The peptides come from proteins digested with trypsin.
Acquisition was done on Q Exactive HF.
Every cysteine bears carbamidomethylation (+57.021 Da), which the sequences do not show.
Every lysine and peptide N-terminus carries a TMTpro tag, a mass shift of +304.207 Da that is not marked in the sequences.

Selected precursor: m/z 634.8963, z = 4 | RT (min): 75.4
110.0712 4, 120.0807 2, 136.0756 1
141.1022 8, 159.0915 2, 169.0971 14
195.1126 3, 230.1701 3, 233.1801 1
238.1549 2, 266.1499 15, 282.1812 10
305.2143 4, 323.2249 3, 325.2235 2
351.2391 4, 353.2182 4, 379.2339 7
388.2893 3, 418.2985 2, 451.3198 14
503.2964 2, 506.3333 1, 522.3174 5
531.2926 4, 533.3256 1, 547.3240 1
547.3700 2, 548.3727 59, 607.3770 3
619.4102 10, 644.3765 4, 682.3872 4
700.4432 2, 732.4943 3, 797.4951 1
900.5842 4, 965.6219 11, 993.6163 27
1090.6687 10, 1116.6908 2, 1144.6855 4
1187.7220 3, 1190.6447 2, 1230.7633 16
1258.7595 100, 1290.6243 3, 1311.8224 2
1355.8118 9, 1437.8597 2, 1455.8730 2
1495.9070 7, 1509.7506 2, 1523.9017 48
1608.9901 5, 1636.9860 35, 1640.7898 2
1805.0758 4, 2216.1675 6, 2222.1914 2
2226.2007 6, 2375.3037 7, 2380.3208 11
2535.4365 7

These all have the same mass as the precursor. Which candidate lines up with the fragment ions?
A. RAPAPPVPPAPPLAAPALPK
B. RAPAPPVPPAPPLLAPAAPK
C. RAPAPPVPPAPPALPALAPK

Option C: RAPAPPVPPAPPALPALAPK. Ion types: b and y; matched: 13 for A, 10 for B and 15 for C.

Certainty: confident, 99%
Ions assigned:
| m/z | ion |
|---|---|
| 451.3198 | y1 |
| 548.3727 | y2 |
| 619.4102 | y3 |
| 732.4943 | y4 |
| 900.5842 | y6 |
| 700.4432 | b4 |
| 797.4951 | b5 |
| 993.6163 | b7 |
| 1090.6687 | b8 |
| 1187.7220 | b9 |
| 1258.7595 | b10 |
| 1355.8118 | b11 |
| 1523.9017 | b13 |
| 1636.9860 | b14 |
| 1805.0758 | b16 |
| 965.6219 | a7 |
| 1230.7633 | a10 |
| 1495.9070 | a13 |
| 1608.9901 | a14 |
| 141.1022 | int. AP-CO |
| 169.0971 | int. AP |
| 195.1126 | int. PP |
| 266.1499 | int. PAP |
| 282.1812 | int. PAL |
| 353.2182 | int. ALPA |
| 379.2339 | int. PPAL |
| 531.2926 | int. PPAPPA |
| 547.3240 | int. PAPPAL |
| 305.2143 | intact tag |